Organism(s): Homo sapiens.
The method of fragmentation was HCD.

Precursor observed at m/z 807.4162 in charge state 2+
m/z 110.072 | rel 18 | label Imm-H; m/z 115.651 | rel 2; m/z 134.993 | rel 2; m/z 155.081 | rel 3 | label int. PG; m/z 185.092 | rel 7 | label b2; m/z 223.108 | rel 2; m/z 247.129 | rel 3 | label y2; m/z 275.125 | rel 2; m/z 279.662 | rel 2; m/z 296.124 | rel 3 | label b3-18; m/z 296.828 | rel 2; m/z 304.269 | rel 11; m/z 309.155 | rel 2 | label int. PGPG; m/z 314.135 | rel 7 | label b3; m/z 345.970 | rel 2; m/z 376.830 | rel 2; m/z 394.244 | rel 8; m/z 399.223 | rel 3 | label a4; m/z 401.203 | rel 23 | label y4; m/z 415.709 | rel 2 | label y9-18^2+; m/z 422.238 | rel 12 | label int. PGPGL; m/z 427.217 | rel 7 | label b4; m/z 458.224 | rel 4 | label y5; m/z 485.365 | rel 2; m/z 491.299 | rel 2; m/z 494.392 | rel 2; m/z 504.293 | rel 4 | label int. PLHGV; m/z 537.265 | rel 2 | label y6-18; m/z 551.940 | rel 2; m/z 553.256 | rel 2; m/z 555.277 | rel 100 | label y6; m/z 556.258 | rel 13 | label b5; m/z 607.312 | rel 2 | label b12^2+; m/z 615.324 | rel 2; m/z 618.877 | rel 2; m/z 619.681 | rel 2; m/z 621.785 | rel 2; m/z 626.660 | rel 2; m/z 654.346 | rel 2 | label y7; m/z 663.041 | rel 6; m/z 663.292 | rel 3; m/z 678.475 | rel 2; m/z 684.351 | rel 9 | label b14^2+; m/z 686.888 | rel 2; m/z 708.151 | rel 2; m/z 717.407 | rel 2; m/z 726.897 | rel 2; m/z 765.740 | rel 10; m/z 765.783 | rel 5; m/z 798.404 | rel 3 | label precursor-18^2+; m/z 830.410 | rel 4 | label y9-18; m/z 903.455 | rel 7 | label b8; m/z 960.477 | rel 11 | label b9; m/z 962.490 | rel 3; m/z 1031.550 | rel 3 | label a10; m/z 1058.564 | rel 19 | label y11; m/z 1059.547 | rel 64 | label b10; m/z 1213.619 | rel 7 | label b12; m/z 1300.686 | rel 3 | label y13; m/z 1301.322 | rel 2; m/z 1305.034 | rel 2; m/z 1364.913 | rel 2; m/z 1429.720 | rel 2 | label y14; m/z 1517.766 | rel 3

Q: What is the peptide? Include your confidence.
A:
  PSELEPLHGVPGPGLD, probability 99%

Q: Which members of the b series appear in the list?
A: b2, b3, b4, b5, b8, b9, b10, b12 and b14.

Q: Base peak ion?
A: m/z 555.277 = y6; the last 6 residues (PGPGLD), charge 1+.

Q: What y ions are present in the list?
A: y2, y4, y5, y6, y7, y11, y13 and y14.

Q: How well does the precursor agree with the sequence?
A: The calculated m/z comes out at 807.4121, for an error of +5.1 ppm.